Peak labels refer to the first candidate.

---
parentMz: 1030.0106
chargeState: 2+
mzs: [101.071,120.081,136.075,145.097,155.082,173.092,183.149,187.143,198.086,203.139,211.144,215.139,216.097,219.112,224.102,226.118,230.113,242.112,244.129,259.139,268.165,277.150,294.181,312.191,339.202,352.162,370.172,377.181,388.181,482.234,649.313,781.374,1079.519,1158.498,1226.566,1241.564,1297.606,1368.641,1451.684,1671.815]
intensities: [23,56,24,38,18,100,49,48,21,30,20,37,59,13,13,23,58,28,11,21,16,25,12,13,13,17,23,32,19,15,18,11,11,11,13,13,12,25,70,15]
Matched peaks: imm(Q) 101.071, imm(F) 120.081, imm(Y) 136.075, a2 145.097, b2-H2O 155.082, b2 173.092, y2 203.139, internal AAT-H2O 226.118, b3-H2O 242.112, internal AAT 244.129, internal PIT-H2O 294.181, internal PIT 312.191, internal QPI 339.202, b4-H2O 370.172, b4 388.181, y15 1671.815
Peptide matches:
1. ATSQPITAFDRDYFAATIA (toss-up, 60%)
2. other (toss-up, 40%)
Measured neutral mass: 2058.007 Da

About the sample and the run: Digested with trypsin. MS instrument: Q Exactive. Fragments with a clear isotope pattern were recalculated as singly charged ions.